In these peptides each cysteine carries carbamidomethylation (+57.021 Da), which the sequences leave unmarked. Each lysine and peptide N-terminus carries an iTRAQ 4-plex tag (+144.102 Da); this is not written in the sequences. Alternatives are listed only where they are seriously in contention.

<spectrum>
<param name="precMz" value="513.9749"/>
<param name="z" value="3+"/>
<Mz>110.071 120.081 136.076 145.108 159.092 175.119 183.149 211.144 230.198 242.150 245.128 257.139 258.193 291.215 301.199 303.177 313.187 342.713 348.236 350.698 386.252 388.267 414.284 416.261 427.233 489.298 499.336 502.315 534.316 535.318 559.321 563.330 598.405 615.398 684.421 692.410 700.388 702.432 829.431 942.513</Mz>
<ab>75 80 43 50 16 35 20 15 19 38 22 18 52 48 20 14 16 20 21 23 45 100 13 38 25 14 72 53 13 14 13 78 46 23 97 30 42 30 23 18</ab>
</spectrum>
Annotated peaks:
| m/z | ion |
|---|---|
| 110.071 | imm(H) |
| 120.081 | imm(F) |
| 145.108 | whole tag |
| 175.119 | y1 |
| 230.198 | a1 |
| 242.150 | QL internal |
| 258.193 | b1 |
| 303.177 | y2 |
| 350.698 | y5 2+ |
| 386.252 | b2 |
| 416.261 | y3 |
| 489.298 | b7 2+ |
| 499.336 | b3 |
| 563.330 | y4 |
| 598.405 | b4 |
| 700.388 | y5 |
| 829.431 | y6 |
| 942.513 | y7 |
Assignment: LQLVLEHFLQR
How sure: high
Also possible: -
Mods: only the fixed ones | Molecular formula: C69[13C]3H118N19[15N]O17 | Calculated mass: 1538.9055 Da | Intensity explained: 53% | Precursor neutral mass: 1538.903 Da | Residues the ladder does not order: none

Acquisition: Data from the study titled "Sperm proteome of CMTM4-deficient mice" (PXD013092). Sampled organism(s): Mus musculus. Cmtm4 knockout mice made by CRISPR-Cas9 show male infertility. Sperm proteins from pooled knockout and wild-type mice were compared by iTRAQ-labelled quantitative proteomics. The sample: material: sperm; itraq mix: Cmtm4 knockout and wild type. Enzyme used for proteolysis: trypsin. The spectra were recorded on Q Exactive.